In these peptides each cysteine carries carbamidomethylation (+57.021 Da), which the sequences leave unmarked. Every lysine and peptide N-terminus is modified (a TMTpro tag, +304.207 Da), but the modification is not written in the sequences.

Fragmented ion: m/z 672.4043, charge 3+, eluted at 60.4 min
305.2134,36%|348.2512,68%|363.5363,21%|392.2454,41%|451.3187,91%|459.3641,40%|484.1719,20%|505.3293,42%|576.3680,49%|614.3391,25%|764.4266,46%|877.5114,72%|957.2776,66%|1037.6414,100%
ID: SLAGMLTPYVARK
Confidence: 99%
Mods: only the fixed ones
Monoisotopic mass: 2014.1894 Da
Share of listed intensity explained: 67%
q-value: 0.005
Taxon: Homo sapiens
Order taken from the database: G4-M5, P8-R12
Assignments:
305.2134 → whole tag
392.2454 → b1
451.3187 → y1
505.3293 → b2
576.3680 → b3
764.4266 → b5
877.5114 → b6
1037.6414 → y6

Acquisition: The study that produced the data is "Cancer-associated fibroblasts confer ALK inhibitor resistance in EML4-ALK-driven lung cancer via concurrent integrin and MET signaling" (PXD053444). Sample: Homo sapiens. Experimental condition: run type: fraction series; extract: whole proteome (no phospho-enrichment); tmt channels: vehicle (DMSO) or ALK inhibitor (AL1), monoculture or coculture with fibroblasts, 4 replicates each; fraction: 10. The enzyme used for digestion was trypsin. MS instrument: Q Exactive.